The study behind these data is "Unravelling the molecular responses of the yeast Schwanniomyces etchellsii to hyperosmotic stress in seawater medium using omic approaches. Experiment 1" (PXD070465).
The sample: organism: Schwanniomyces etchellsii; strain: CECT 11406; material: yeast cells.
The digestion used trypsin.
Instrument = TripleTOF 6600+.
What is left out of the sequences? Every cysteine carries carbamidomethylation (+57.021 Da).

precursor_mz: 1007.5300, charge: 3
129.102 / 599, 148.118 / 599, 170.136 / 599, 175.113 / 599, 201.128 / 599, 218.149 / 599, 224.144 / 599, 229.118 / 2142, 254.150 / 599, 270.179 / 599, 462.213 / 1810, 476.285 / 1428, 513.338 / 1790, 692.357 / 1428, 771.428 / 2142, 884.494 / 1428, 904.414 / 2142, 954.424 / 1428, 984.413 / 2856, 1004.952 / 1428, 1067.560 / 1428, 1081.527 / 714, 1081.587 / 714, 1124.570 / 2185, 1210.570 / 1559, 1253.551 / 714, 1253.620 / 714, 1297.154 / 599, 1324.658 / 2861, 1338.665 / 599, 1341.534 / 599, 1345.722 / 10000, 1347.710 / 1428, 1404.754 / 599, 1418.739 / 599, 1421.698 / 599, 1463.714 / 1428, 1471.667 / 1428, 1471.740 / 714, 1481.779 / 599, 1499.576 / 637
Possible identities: {"ILPVGDEEVEEPVGLVPSNYIEEAPVVK": "90%"}
Monoisotopic mass: 3019.5641 Da
Precursor mass error: +1.3 ppm
Bond coverage: 7 of 27
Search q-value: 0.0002
Neutral mass: 3019.568 Da
Order taken from the database: I1-E10, P12-G14, L15-V16, P17-Y20, A24-K28
Explained peaks: 513.338 [y5], 771.428 [y7], 884.494 [y8], 1345.722 [y12], 1081.527 [b10], 1210.570 [b11], 1463.714 [b14], 129.102 [y1-H2O], 254.150 [int PVG], 270.179 [int VGL]